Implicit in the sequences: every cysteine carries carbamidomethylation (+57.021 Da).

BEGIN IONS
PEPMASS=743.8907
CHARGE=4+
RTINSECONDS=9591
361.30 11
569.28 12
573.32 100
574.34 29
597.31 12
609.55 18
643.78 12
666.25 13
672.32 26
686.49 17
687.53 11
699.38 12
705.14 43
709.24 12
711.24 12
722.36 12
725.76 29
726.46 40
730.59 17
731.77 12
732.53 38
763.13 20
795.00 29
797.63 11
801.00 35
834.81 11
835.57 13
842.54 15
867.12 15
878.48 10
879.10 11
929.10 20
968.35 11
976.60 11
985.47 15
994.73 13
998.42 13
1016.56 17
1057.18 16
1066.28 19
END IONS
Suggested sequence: LSTGAIEEAIMTSEDIAEVAVVGIPDTLK (confidence 90%)
Modifications: none
Mass error: +0.9 ppm
Matched intensity: 42%
Backbone bonds with an ion: 11 of 28
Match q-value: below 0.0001
Order not shown by the fragments: L1-E7, E8-I10, E14-A17, E18-A20, V22-G23, P25-D26, T27-K29
Peak identities:
- 361.30: y(3)
- 573.32: y(5)
- 574.34: y(5) M+1
- 672.32: b(7)
- 686.49: y(6)
- 834.81: y(16)²⁺
- 842.54: y(8)
- 867.12: b(17)²⁺
- 878.48: y(17)²⁺
- 929.10: y(18)²⁺
- 985.47: b(10)
- 994.73: y(19)²⁺
- 1016.56: b(20)²⁺
- 1057.18: b(21)-H2O²⁺
- 1066.28: b(21)²⁺

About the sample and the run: Species sampled: Magallana gigas. Sample details: material: gill mitochondria; extract: phosphoprotein-enriched mitochondrial proteins. Digestion of the proteins employed trypsin. How were the ions fragmented? By CID. Fragment masses are of low resolution, good to about 0.5 m/z.